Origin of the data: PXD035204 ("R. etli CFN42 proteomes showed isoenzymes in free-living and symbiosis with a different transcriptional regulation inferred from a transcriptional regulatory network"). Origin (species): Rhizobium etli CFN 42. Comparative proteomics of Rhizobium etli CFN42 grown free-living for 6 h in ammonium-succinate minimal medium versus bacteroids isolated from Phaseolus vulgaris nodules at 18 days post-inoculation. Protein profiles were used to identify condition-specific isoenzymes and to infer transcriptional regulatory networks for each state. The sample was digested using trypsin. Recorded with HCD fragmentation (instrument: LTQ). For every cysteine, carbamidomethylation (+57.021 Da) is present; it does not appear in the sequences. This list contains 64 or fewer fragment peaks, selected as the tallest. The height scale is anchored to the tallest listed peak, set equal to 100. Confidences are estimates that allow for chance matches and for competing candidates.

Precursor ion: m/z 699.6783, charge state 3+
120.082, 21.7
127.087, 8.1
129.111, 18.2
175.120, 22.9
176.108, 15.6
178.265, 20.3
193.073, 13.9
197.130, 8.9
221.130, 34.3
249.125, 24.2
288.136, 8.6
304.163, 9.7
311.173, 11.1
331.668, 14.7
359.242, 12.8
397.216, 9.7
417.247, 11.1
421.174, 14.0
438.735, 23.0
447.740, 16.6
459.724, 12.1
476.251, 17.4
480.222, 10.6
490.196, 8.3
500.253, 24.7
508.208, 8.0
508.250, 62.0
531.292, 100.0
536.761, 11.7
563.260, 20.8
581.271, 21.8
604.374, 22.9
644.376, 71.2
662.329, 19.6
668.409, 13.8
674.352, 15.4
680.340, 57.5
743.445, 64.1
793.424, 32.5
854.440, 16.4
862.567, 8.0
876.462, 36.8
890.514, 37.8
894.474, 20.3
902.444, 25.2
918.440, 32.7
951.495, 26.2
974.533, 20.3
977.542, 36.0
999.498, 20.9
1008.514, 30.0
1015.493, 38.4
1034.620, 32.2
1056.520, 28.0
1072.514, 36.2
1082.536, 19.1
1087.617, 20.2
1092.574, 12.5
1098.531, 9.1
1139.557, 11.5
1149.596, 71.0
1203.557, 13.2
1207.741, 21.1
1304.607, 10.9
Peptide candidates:
* HGGEVTVLTMGPPM(+15.99)AEDALR | confident, 99%
Modified residues: oxidation on M14; Formula: C88H145N25O30S2; Theoretical neutral mass: 2096.0031 Da; Precursor mass error: +4.8 ppm; Explained intensity: 43%; Precursor neutral mass: 2096.013 Da; Order not fixed by the main ion series: H1-V5, P13-M14, A15-D17, A18-L19
Interpreted peaks: 175.120 y1+ | 331.668 b7-H2O++ | 359.242 y3+ | 397.216 b8++ | 438.735 b9-H2O++ | 447.740 b9++ | 459.724 y8++ | 476.251 y9-CH4SO++ | 480.222 b5+ | 508.250 y9++ | 536.761 y10++ | 563.260 b6-H2O+ | 581.271 b6+ | 662.329 b7-H2O+ | 674.352 y6+ | 680.340 b7+ | 793.424 b8+ | 854.440 y8-CH4SO+ | 876.462 b9-H2O+ | 894.474 b9+ | 918.440 y8+ | 951.495 y9-CH4SO+ | 1008.514 y10-CH4SO+ | 1015.493 y9+ | 1072.514 y10+ | 1082.536 b11+ | 1139.557 y11-CH4SO+ | 1203.557 y11+ | 1304.607 y12+